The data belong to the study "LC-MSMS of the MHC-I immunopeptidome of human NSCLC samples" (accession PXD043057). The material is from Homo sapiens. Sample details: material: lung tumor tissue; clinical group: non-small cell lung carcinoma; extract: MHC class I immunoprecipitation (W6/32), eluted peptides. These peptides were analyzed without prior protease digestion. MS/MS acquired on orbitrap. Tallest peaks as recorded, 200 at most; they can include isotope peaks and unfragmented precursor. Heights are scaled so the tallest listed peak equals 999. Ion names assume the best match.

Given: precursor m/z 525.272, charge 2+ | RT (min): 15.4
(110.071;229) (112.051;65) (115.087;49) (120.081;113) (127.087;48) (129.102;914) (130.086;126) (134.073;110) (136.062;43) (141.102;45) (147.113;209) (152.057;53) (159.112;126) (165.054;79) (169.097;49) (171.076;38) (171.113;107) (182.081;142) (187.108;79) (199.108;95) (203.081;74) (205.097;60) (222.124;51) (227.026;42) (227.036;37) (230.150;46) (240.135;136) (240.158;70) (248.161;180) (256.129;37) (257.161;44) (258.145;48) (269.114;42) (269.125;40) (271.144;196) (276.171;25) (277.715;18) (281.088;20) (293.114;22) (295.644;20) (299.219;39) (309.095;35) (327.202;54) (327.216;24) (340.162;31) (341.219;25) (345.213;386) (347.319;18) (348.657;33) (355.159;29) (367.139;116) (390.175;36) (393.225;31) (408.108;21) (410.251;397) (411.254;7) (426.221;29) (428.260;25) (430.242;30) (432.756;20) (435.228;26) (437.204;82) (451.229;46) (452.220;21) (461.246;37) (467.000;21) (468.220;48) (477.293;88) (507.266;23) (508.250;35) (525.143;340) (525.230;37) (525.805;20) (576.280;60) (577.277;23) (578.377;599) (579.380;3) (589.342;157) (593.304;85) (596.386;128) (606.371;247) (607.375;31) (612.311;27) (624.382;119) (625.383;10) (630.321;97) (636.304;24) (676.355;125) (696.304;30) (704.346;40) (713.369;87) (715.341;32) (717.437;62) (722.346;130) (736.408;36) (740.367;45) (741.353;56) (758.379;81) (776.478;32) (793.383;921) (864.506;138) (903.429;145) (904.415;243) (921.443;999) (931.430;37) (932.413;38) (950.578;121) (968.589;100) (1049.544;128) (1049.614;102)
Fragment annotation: 182.081 -> y1; 269.114 -> y2; 437.204 -> y4; 593.304 -> y5; 722.346 -> y6; 793.383 -> y7; 921.443 -> y8; 257.161 -> b2; 576.280 -> y5-NH3; 903.429 -> y8-H2O; 904.415 -> y8-NH3; 452.220 -> y8-H2O^2; 240.135 -> b2-NH3; 426.221 -> b8-NH3^2; 1049.544 -> prec; 256.129 -> int PAS
Hits:
1) KQAERPASY [0.99]
Mods: none
Chemical formula: C45H72N14O15
Calculated monoisotopic mass: 1048.5302 Da
Intensity explained: 28%
Cleavages seen: 7 of 8
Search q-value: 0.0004
From protein: Serine racemase (SRR, Q9GZT4)
Residues: 327-335
Taxon: Homo sapiens
Precursor neutral mass: 1048.529 Da
Order taken from the database: P6-A7